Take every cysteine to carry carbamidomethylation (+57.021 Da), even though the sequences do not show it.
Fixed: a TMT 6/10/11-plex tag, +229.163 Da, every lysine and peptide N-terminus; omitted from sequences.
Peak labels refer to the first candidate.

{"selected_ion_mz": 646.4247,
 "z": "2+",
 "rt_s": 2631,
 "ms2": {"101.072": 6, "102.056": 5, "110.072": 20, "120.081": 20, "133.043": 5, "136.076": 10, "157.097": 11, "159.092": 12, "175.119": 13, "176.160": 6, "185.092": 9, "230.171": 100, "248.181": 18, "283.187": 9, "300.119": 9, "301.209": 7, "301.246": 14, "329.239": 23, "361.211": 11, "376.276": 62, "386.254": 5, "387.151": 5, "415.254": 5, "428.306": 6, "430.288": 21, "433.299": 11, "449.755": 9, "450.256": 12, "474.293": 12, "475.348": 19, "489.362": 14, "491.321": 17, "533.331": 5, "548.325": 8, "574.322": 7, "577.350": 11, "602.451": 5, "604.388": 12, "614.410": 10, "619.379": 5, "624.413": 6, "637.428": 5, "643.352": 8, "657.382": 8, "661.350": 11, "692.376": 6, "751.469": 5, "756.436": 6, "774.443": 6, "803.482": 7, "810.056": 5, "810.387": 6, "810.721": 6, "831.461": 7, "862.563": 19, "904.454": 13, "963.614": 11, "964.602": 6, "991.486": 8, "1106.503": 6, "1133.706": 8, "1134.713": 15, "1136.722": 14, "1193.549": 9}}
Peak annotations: 376.276 is y1 +K, 489.362 is y2 +L, 602.451 is y3 +I, 862.563 is y5 +PY, 963.614 is y6 +T, 329.239 is b1 +V, 430.288 is b2 +T, 803.482 is b5 +PYI, 301.246 is a1, 637.428 is p-H2O++, 136.076 is imm Y, 230.171 is tag ion
Leading candidate: VTPYILK
Probability correct: 0.95
Elemental formula: C57[13C]8H108N10[15N]2O14; Calculated mass: 1290.8317 Da; Share of listed intensity explained: 38%; Source protein: RCG54790, isoform CRA_c (Tomm5, A6IJ86); Protein's organism: Rattus norvegicus; Measured neutral mass: 1290.835 Da
Likely also present: ACISIGNQNFEVK, charge 3, m/z 646.69; its peaks: 475.348 is y2, 574.322 is b3, 604.388 is y3, 774.443 is b5, 831.461 is b6

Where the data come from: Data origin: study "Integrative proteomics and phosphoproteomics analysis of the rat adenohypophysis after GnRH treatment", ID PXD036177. Organism of origin: Rattus norvegicus. Sample details: material: adenohypophysis; multiplexed conditions: negative control and GnRH (gonadorelin) treated. Peptides were generated by digestion with trypsin. Fragmentation was carried out by HCD, with Q Exactive HF as the instrument.